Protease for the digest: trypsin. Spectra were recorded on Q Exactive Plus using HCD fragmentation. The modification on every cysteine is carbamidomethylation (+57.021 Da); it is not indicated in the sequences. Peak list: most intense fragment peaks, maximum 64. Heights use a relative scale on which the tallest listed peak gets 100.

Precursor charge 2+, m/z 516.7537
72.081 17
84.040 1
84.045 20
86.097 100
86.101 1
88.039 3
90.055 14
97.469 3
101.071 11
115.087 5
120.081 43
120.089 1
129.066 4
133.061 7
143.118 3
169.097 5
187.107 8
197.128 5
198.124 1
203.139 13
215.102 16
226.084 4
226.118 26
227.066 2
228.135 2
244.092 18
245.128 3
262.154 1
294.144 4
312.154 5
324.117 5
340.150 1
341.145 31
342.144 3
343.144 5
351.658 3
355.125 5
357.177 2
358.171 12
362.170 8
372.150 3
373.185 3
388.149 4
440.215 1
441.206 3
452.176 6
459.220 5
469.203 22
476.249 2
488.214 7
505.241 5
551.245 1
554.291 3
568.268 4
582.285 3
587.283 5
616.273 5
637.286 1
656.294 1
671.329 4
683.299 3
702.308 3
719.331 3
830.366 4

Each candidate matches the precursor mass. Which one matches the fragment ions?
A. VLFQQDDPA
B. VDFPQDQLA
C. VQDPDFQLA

Chosen: B (VDFPQDQLA).

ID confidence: 99%
Ion assignments: 72.081 = Imm-V, 84.045 = Imm-Q-NH3, 86.097 = Imm-L/I, 88.039 = Imm-D, 90.055 = y1, 101.071 = Imm-Q, 120.081 = Imm-F, 187.107 = a2, 198.124 = internal PQ-CO, 203.139 = y2, 215.102 = b2, 226.118 = internal PQ, 244.092 = internal QD, 245.128 = internal FP, 341.145 = internal PQD, 357.177 = internal DQL, 362.170 = b3, 372.150 = internal QDQ, 373.185 = internal FPQ, 459.220 = b4, 469.203 = internal PQDQ, 488.214 = internal DFPQ, 582.285 = internal PQDQL, 587.283 = b5, 671.329 = y6, 702.308 = b6, 830.366 = b7